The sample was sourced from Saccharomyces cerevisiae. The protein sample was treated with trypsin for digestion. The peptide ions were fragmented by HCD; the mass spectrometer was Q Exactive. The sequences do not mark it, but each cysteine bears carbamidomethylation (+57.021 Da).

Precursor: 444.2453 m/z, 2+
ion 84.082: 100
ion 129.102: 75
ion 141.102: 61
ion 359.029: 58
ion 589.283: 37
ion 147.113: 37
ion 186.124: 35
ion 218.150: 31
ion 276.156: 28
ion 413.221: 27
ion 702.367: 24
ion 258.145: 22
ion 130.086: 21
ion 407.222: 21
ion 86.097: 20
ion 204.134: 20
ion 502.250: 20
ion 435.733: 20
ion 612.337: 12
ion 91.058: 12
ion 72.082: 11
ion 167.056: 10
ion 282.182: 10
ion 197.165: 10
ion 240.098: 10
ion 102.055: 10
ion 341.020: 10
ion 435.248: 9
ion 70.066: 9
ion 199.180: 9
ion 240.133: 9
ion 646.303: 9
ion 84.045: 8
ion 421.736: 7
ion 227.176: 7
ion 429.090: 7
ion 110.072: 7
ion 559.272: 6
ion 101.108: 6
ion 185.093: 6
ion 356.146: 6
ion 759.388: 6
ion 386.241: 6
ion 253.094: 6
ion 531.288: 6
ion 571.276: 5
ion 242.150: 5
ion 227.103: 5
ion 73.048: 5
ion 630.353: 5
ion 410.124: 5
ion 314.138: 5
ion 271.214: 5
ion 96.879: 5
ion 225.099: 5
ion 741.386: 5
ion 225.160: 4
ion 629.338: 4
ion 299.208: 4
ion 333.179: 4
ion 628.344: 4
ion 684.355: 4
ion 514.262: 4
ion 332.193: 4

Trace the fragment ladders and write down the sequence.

Converting the precursor at m/z 444.2453 (2+) to neutral mass gives 886.476 Da.

y fragments, read from the C-terminus, starting with one water and one proton (19.018):
y1 147.113: +128.095 = K
y2 276.156: +129.043 = E
y(n) 589.283: +313.127 = residues not identified by this step
y(n) 702.367: +113.084 = L/I
y(n) 759.388: +57.021 = G
From: last y ion; to: whole peptide (MH+); difference: 128.10 = K

b series from the N-terminal end, starting value H+ (1.007):
b2 186.124: +185.117 = possibly G + K
b3 299.208: +113.084 = L/I
b(n) 612.337: +313.129 = residues not identified by this step
b(n) 741.386: +129.049 = E
Between the last b ion and the whole peptide (MH+ - H2O): 128.09 = K

Together the steps give KGL[313.129 Da]EK, with each open stretch written as its mass. L stands for leucine or isoleucine, which have the same mass.

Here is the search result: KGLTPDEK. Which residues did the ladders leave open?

TPD accounts for the 313.129 gap (calc. 313.127).
Its calculated mass is 886.476 Da, and the precursor gives 886.476.

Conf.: firm
Marked peaks: imm P = 70.066; imm E-H2O = 84.045; imm K-NH3 = 84.082; imm L/I = 86.097; a1 = 101.108; imm E = 102.055; y1-H2O = 129.102; y1-NH3 = 130.086; y1 = 147.113; b2 = 186.124; y2-H2O = 258.145; a3 = 271.214; y2 = 276.156; b3-NH3 = 282.182; b3 = 299.208; TPD internal = 314.138; p-NH3^2+ = 435.733; y5-H2O = 571.276; y5 = 589.283; b6 = 612.337; y6-H2O = 684.355; y6 = 702.367; b7 = 741.386; y7 = 759.388